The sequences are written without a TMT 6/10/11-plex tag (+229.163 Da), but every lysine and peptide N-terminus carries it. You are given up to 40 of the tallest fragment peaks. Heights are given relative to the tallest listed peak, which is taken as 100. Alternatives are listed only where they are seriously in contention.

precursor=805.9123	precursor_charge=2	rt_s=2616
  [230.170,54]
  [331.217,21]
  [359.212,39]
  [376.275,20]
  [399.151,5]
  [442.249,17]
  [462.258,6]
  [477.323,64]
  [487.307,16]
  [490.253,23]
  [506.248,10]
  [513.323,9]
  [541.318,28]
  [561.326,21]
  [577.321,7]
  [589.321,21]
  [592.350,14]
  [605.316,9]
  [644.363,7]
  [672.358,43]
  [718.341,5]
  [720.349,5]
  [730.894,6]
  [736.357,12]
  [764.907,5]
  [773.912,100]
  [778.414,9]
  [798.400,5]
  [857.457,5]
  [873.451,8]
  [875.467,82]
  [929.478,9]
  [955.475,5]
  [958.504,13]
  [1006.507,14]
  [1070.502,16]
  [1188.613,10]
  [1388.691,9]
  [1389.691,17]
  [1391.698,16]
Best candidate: EM[+15.9949]VMPGEDTK
Probability: 0.75
Runners-up: EMVM[+15.9949]PGEDTK (0.20)
Positional isomers that this scan does not fully resolve.
Observed mass: 1609.810 Da
Ions assigned for the leading candidate: {"tag ion": 230.170, "a1": 331.217, "b1": 359.212, "y1": 376.275, "PGED internal": 399.151, "b2-CH4SO": 442.249, "y2": 477.323, "b2": 506.248, "b3-CH4SO": 541.318, "a3": 577.321, "y3": 592.350, "b3": 605.316, "b4-CH4SO": 672.358, "b4-H2O": 718.341, "b4": 736.357, "prec-CH4SO^2+": 773.912, "y5": 778.414, "y6-H2O": 857.457, "y6": 875.467, "b7-CH4SO": 955.475, "y7": 1006.507, "b8-CH4SO": 1070.502, "y9-CH4SO": 1188.613}

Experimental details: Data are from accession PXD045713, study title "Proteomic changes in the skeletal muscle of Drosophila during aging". This sample is of Drosophila melanogaster origin. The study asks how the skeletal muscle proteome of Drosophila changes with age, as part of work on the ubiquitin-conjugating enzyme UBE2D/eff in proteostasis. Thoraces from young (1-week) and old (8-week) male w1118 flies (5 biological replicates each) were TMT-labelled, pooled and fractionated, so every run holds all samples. Sample details: run type: fraction series; strain: w1118; material: thorax (skeletal muscle), male; mixed conditions: age 1 week and 8 weeks; fraction: 7. For digestion, trypsin was used. Which instrument and fragmentation? Orbitrap Fusion and HCD.